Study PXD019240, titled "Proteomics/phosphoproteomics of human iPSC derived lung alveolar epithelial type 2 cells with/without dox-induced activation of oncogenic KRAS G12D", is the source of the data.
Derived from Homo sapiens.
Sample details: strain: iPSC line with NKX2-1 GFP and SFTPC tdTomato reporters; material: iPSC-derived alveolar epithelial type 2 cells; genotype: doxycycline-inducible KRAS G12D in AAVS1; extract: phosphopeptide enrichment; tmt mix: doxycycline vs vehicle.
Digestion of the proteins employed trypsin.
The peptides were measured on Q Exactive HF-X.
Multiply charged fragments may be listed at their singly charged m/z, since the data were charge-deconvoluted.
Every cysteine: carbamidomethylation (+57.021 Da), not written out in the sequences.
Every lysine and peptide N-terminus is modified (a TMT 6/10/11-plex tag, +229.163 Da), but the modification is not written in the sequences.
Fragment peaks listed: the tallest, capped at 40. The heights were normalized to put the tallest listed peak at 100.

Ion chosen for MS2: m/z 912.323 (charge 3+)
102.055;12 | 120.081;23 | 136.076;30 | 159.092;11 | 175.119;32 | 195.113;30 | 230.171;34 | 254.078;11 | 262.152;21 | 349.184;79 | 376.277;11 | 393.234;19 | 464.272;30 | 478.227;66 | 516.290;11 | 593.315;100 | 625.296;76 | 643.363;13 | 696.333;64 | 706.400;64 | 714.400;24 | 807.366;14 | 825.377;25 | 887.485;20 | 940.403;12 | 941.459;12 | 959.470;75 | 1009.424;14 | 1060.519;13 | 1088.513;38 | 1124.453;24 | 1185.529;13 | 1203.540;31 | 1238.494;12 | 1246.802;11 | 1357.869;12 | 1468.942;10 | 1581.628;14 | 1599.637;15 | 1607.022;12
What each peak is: [(102.055, "immonium E"), (120.081, "immonium F"), (136.076, "immonium Y"), (175.119, "y1"), (230.171, "tag ion"), (262.152, "y2"), (349.184, "y3"), (393.234, "b1"), (464.272, "b2"), (478.227, "y4"), (593.315, "b3"), (625.296, "y5"), (696.333, "y6"), (706.400, "b4"), (807.366, "y7-H2O"), (825.377, "y7"), (940.403, "y8"), (1009.424, "y9-H3PO4"), (1124.453, "y10-H3PO4"), (1238.494, "y11-H3PO4")]
Top candidate: YAEIS[Phospho]S[Phospho]DEDNDS[Phospho]DEAFESSR (confidence 90%)
Chemical formula: C99[13C]4H155N25[15N]O55P3; Intensity explained: 66%; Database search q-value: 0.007; Taxon: Homo sapiens; Neutral mass: 2733.947 Da; Order not shown by the fragments: S5-S12